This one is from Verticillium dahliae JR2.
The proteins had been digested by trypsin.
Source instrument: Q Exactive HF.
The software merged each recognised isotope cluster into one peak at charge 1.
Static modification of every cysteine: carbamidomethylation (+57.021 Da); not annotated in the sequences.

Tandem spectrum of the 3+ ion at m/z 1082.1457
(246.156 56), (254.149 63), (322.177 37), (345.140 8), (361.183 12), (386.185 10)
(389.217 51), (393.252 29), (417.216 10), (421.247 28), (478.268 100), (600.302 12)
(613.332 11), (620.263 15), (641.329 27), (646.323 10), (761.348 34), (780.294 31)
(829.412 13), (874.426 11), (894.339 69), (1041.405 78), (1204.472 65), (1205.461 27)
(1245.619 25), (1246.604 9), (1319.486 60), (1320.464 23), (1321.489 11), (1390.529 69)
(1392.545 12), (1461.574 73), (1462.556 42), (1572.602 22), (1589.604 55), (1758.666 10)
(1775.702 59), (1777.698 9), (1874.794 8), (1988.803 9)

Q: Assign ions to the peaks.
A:
246.156  y2 +AR
361.183  y3 +D
620.263  y6 +GSD
780.294  y7 +C
894.339  y8 +N
1041.405  y9 +F
1204.472  y10 +Y
1319.486  y11 +D
1390.529  y12 +A
1461.574  y13 +A
1589.604  y14 +Q
1775.702  y15 +W
1874.794  y16 +V
1988.803  y17 +N
322.177  b3 +(pyro)-QIP
421.247  b4 +V
478.268  b5 +G
641.329  b6 +Y
1572.602  y14-NH3
1758.666  y15-NH3
393.252  a4
613.332  a6
254.149  internal PVG
345.140  internal SAAD
386.185  internal WQA
417.216  internal PVGY

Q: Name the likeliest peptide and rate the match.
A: (pyro)-QIPVGYSAADISANVWQAADYFNCGSDDAR
Match confidence: 0.99

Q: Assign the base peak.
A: The peak at m/z 478.268 comes from b5, that is, the first 5 residues (QIPVG), charge 1+.

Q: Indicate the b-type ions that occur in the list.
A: b3, b4, b5 and b6.